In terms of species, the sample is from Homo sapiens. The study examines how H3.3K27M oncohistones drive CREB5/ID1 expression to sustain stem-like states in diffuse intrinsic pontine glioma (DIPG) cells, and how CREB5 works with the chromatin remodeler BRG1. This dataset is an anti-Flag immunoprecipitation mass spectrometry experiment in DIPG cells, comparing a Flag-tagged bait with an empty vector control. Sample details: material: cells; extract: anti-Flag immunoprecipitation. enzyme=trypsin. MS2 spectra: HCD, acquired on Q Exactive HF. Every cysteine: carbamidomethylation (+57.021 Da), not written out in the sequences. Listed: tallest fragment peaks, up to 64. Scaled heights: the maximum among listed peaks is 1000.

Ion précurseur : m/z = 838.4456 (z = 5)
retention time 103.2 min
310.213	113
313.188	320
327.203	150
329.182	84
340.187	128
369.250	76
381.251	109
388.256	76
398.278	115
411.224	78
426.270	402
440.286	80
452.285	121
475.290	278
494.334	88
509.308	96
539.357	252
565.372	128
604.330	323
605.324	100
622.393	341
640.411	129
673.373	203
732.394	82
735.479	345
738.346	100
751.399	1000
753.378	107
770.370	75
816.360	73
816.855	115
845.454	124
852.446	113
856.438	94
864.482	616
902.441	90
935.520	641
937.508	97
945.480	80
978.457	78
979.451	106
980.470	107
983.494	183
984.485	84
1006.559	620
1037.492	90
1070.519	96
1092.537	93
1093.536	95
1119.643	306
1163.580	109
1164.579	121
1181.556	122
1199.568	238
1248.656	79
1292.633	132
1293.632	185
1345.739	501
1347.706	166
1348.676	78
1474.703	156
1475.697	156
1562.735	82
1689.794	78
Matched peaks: 388.256 [y3], 475.290 [y4], 604.330 [y5], 751.399 [y6], 864.482 [y7], 935.520 [y8], 1006.559 [y9], 1119.643 [y10], 1345.739 [y12], 673.373 [y12++], 1292.633 [y23++], 313.188 [b4], 426.270 [b5], 539.357 [b6], 622.393 [b7-H2O], 735.479 [b8-H2O], 398.278 [a5], 329.182 [int AEK], 340.187 [int IPE], 369.250 [int AALL], 411.224 [int IPEA]
Sequence: AVAALLTIPEAEKSPLMSEFQSQISSNPELAAIFESIQK, 90%
PTMs: none | Elemental formula: C187H303N45O61S | Monoisotopic mass: 4187.1712 Da | Precursor error: +4.9 ppm | Matched intensity: 59% | From protein: Cullin-associated NEDD8-dissociated protein 1 (CAND1, Q86VP6) | Location: 1179-1217 | Observed mass: 4187.192 Da | Order not fixed by the main ion series: A1-A4, T7-L16, M17-N27, P28-E29, I37-K39